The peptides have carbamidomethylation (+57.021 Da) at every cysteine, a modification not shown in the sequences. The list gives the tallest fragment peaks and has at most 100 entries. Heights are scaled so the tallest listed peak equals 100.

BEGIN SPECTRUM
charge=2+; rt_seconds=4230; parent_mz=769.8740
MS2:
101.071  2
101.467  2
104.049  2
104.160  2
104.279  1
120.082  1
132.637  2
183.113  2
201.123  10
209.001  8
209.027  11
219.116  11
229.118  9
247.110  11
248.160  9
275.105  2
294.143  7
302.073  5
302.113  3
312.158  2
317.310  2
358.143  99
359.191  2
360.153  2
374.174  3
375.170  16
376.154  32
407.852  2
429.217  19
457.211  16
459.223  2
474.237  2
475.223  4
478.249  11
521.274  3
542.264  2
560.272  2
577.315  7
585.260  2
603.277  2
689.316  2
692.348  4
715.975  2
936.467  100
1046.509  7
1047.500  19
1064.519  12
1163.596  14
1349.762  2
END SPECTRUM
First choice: EVM[Oxidation]VQPFDVTETK
Match probability: 99%
Elemental formula: C67H107N15O24S | Cleavages seen: 8 of 12 | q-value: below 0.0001 | Protein's organism: Liquorilactobacillus hordei | Observed mass: 1537.733 Da
Assigned peaks: 248.160 = y2; 478.249 = y4; 577.315 = y5; 692.348 = y6; 936.467 = y8; 1064.519 = y9; 1163.596 = y10; 229.118 = b2; 376.154 = b3; 475.223 = b4; 603.277 = b5; 359.191 = y3-H2O; 1046.509 = y9-H2O; 1047.500 = y9-NH3; 312.158 = b3-CH4SO; 358.143 = b3-H2O; 457.211 = b4-H2O; 201.123 = a2; 219.116 = int. VM[Oxidation]-CO; 247.110 = int. VM[Oxidation]; 360.153 = int. PFD; 375.170 = int. M[Oxidation]VQ; 459.223 = int. PFDV; 474.237 = int. VM[Oxidation]VQ; 560.272 = int. PFDVT; 689.316 = int. PFDVTE; 101.071 = imm Q; 120.082 = imm F

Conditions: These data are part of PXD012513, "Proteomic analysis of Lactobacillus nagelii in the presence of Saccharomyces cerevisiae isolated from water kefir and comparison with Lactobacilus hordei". Sample conditions: organism: Liquorilactobacillus hordei; strain: TMW 1.1822; material: whole culture cells; treatment: none (single culture); time: 10 hour; medium: water kefir medium. The proteins underwent trypsin digestion. Instrument = Q Exactive HF; fragmentation = HCD.